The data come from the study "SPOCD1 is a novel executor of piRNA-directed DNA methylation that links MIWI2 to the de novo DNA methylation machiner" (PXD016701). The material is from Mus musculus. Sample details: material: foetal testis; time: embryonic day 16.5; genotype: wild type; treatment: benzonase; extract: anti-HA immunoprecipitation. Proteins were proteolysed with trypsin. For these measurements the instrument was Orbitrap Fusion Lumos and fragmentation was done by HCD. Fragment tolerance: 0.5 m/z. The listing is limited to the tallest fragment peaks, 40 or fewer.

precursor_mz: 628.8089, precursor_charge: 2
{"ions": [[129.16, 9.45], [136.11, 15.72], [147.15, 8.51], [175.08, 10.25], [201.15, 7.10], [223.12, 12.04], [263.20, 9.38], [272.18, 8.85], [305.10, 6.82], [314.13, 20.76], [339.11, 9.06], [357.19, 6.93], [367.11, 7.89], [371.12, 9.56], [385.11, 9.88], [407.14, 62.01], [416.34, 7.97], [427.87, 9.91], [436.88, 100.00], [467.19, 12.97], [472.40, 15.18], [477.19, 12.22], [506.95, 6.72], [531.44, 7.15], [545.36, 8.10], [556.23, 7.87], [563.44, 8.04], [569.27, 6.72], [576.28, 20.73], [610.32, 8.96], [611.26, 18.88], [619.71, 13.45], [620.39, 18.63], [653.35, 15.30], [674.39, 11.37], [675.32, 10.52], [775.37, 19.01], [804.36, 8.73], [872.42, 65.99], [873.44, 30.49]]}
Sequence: [Gln->pyro-Glu]-QDSAPTEEKLR, 0.99
PTMs: cyclisation to pyroglutamate on the N-terminus; Monoisotopic mass: 1255.6044 Da; Backbone bonds with an ion: 7 of 10; Source protein: Ribosome assembly protein METTL17, mitochondrial (Mettl17, Q3U2U7); Location: 122-132; Observed mass: 1255.603 Da; Residues whose order the peaks leave open: Q1-S3, K9-L10
Marked peaks: 175.08 -> y1 | 314.13 -> b3 | 357.19 -> a4 | 367.11 -> b4-18 | 385.11 -> b4 | 416.34 -> y3 | 427.87 -> y7-18^2 | 436.88 -> y7^2 | 472.40 -> y8^2 | 506.95 -> y9-18^2 | 545.36 -> y4 | 619.71 -> precursor-18^2 | 674.39 -> y5 | 775.37 -> y6 | 872.42 -> y7 | 873.44 -> y7 iso1